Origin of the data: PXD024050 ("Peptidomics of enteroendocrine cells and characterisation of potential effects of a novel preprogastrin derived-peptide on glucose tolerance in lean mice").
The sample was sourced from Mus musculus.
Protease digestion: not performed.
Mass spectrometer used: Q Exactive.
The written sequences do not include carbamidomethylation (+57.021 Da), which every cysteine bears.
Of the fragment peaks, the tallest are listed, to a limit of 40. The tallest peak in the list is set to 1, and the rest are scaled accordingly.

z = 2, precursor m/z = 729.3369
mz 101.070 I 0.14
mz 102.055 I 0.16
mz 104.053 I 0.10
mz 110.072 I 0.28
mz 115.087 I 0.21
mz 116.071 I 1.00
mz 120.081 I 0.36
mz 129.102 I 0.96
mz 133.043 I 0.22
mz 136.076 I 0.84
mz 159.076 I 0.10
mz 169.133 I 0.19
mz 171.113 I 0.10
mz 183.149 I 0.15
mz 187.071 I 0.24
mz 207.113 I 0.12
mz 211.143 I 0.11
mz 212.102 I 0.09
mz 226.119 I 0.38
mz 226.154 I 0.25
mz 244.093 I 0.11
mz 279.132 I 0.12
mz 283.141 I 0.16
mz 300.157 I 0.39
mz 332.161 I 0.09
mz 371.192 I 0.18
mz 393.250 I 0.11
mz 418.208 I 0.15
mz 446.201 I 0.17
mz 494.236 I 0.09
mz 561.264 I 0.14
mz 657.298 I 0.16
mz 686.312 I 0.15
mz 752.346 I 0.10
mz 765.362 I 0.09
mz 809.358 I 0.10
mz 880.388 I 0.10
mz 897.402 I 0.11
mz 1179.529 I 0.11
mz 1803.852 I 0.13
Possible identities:
#1 DALAGSGNPNPQGYP: 0.99
Modifications: none
Intensity explained: 54%
Cleavages seen: 7 of 14
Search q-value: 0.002
Peak annotations: 101.070 Q immonium, 116.071 y1, 136.076 Y immonium, 159.076 a2, 187.071 b2, 212.102 int. NP, 226.119 int. PQ, 279.132 y2, 283.141 int. PQG, 300.157 b3, 371.192 b4, 446.201 y4-H2O, 494.236 int. PNPQG, 561.264 y5, 657.298 int. PNPQGY, 686.312 b8, 765.362 b9-H2O, 880.388 b10-NH3, 897.402 b10, 1179.529 b13